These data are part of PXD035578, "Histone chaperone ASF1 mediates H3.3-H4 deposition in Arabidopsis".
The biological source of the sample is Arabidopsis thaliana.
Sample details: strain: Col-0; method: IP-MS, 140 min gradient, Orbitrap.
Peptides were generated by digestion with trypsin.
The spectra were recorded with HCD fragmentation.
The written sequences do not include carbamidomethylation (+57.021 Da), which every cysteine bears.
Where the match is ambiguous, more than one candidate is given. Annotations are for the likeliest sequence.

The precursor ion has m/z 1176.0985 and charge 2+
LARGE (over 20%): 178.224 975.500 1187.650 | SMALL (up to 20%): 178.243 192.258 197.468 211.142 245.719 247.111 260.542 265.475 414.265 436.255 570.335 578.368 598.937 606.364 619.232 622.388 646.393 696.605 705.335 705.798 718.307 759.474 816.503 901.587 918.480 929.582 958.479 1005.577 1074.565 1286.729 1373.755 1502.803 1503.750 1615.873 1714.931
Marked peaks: y8 at 918.48 | y9 +G at 975.50 | y10 +V at 1074.57 | y11 +L at 1187.65 | y12 +V at 1286.73 | y13 +S at 1373.76 | y14 +E at 1502.80 | y15 +L at 1615.87 | y16 +V at 1714.93 | y6-NH3 at 705.34 | y9-NH3 at 958.48 | b5-H2O at 619.23 | b6-H2O at 718.31
Sequence: ETYDQVLESVLVGPVNVGNYR (fairly high)
Molecular formula: C104H163N27O35
Theoretical neutral mass: 2350.1805 Da
Precursor error: +0.8 ppm
Backbone bonds with an ion: 9 of 20
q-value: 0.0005
Measured neutral mass: 2350.182 Da
Specificity: one end was not made by the enzyme
Stretches of unproven order: E1-Q5, P14-R21